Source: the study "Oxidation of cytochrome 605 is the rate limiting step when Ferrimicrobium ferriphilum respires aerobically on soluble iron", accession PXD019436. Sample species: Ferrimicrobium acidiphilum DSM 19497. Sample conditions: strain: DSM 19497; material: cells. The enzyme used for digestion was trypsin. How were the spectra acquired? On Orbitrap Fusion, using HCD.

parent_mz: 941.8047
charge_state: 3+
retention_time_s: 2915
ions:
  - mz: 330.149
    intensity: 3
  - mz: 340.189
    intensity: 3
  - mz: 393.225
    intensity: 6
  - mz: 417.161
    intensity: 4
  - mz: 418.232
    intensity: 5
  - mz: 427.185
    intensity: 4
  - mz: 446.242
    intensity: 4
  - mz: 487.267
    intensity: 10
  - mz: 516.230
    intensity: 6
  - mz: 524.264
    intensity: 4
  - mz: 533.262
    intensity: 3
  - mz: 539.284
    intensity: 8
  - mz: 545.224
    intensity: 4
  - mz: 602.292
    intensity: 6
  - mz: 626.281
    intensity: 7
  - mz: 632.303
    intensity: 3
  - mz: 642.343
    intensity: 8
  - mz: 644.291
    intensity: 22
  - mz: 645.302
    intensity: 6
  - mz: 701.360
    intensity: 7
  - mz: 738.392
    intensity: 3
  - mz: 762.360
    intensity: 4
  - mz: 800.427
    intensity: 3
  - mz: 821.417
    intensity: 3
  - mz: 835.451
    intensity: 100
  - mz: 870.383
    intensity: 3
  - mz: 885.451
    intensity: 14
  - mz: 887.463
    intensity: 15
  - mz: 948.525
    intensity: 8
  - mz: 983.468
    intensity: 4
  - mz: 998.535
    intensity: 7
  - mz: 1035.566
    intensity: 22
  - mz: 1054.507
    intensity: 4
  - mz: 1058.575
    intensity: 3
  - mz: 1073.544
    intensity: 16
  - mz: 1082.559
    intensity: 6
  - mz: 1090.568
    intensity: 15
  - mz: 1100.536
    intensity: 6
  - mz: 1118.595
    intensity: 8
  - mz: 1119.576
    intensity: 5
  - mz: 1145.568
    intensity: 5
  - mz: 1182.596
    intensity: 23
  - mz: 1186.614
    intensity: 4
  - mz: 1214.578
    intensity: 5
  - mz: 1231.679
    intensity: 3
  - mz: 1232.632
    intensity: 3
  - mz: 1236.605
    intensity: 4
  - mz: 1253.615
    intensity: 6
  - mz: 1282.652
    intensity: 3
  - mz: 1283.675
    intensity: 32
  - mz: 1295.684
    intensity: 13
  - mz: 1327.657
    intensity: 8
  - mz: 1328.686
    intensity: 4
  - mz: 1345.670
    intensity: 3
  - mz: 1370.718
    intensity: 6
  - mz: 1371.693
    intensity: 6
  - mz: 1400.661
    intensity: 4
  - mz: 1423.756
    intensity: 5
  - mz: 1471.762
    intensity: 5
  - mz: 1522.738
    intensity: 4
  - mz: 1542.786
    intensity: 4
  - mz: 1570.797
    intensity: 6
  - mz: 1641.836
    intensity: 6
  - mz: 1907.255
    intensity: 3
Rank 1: VDTEAQPELAQAFQIM(+15.99)SIPTLMAFR - confident
Share of listed intensity explained: 59% | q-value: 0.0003 | Protein's organism: Ferrimicrobium acidiphilum | Precursor neutral mass: 2822.392 Da | Residues whose order the peaks leave open: V1-A5, P7-E8, T20-L21, A23-R25
Matched peaks: 340.19 (int. PEL), 393.23 (y3), 417.16 (int. DTEA), 418.23 (y7++), 427.19 (b4-H2O), 516.23 (b5), 524.26 (y4), 539.28 (int. PELAQ), 626.28 (b6-H2O), 644.29 (b6), 738.39 (y6), 821.42 (y14++), 835.45 (y7), 870.38 (b8), 885.45 (y15++), 948.53 (y8), 983.47 (b9), 1035.57 (y9), 1054.51 (b10), 1090.57 (y19++), 1145.57 (y20-H2O++), 1182.60 (y10), 1231.68 (y11-CH4SO), 1253.62 (b12), 1295.68 (y11), 1400.66 (b13), 1423.76 (y12), 1570.80 (y13), 1641.84 (b15)
Probable co-eluting peptide: FLNAQAGDLSTYATSPIWSVVDGPWK/3 at m/z 941.80, with 446.24 (b4), 487.27 (y4), 602.29 (y5), 701.36 (y6), 800.43 (y7), 887.46 (y8), 1073.54 (y9), 1283.68 (y11), 1370.72 (y12), 1471.76 (y13), 1542.79 (y14)